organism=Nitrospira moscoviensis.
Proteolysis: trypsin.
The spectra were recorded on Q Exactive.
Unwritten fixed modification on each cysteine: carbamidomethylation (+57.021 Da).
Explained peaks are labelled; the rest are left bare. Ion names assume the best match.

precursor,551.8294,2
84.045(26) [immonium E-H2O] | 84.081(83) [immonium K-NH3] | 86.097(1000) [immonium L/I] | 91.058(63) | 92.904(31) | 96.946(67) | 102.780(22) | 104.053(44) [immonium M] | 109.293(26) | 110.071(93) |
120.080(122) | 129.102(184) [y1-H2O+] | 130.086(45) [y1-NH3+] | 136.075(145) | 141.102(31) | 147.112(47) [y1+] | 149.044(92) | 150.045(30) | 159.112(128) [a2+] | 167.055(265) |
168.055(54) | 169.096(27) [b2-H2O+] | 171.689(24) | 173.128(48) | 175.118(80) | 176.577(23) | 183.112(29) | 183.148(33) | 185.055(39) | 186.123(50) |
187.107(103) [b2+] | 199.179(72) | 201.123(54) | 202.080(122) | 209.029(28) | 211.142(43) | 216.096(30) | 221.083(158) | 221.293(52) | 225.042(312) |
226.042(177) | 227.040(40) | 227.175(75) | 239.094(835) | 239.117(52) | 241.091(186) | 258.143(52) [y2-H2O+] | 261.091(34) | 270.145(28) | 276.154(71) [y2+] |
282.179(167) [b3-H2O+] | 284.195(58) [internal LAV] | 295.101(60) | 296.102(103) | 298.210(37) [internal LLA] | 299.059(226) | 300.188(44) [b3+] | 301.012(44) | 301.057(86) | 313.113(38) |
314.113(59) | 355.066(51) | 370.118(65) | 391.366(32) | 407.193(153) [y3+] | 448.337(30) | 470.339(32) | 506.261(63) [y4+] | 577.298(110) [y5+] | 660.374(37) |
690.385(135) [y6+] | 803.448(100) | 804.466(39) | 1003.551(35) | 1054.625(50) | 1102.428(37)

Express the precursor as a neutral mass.
The m/z less the proton mass (1.00728), all multiplied by 2, is 1101.644 Da.

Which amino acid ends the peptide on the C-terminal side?
Residue: lysine (K).

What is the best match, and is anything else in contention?
VSLLLAVMEK
Probability correct: 0.99